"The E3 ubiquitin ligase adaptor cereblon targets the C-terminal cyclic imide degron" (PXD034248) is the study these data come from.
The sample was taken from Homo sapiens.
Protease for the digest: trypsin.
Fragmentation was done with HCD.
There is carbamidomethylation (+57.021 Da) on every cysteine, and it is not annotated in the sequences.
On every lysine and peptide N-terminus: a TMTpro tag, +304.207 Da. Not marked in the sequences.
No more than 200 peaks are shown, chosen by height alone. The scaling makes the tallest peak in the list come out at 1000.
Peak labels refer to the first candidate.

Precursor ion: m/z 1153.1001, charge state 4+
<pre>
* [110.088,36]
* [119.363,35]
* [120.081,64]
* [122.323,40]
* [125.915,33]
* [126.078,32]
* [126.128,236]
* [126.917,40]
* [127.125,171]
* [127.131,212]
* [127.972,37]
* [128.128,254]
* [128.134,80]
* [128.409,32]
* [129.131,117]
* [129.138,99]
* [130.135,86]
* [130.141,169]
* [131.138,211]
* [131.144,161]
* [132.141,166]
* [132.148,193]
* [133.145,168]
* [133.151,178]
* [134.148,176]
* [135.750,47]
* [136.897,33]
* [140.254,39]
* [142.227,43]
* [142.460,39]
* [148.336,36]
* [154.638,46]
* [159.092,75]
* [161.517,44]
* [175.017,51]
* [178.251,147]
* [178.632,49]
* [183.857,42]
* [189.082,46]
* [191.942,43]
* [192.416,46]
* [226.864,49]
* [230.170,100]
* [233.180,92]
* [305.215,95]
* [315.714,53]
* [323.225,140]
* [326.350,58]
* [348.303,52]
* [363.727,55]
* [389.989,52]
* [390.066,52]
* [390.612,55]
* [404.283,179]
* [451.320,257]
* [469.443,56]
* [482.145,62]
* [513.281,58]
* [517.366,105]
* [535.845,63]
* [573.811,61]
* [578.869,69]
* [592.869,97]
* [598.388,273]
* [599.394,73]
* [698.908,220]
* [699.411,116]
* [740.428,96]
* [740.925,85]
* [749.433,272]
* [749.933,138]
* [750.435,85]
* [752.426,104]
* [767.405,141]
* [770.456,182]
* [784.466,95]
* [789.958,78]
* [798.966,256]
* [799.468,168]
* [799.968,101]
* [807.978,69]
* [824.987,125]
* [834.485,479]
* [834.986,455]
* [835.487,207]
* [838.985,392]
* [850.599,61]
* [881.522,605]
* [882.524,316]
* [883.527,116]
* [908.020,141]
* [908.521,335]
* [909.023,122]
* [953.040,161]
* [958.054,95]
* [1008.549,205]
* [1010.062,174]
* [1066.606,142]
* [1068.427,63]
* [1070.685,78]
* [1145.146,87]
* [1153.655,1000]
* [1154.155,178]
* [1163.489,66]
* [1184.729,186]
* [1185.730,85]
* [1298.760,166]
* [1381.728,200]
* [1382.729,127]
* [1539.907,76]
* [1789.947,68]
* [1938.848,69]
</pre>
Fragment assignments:
mz,ion
451.320,y1 +K
598.388,y2 +F
784.466,y3 +W
881.522,y4 +P
1381.728,y9
850.599,b2 +KI
1070.685,b4 +GY
535.845,b4^2
1184.729,b5 +N
592.869,b5^2
698.908,b7^2 +PD
749.433,b8^2 +T
798.966,b9^2 +V
834.485,b10^2 +A
908.020,b11^2 +F
740.428,b8-18^2
789.958,b9-18^2
120.081,F immonium
159.092,W immonium
305.215,tag ion
126.128,reporter ion
127.125,reporter ion
127.131,reporter ion
128.128,reporter ion
128.134,reporter ion
129.131,reporter ion
129.138,reporter ion
130.135,reporter ion
130.141,reporter ion
131.138,reporter ion
131.144,reporter ion
132.141,reporter ion
132.148,reporter ion
133.145,reporter ion
133.151,reporter ion
134.148,reporter ion
599.394,y2 iso1
699.411,b7^2 iso1
740.925,b8-18^2 iso1
749.933,b8^2 iso1
750.435,b8^2 iso2
799.468,b9^2 iso1
799.968,b9^2 iso2
834.986,b10^2 iso1
835.487,b10^2 iso2
882.524,y4 iso1
883.527,y4 iso2
1185.730,b5 iso1
1382.729,y9 iso1
Hits:
  KIGYNPDTVAFVPISGWN(+0.98)GDNMLEPSANMPWFK | possible
  KIGYNPDTVAFVPISGWNGDNMLEPSANMPWFK with an M+1 precursor | unlikely
  KIGYNPDTVAFVPISGWNGDN(+0.98)MLEPSANMPWFK | unlikely
Precursor neutral mass: 4608.371 Da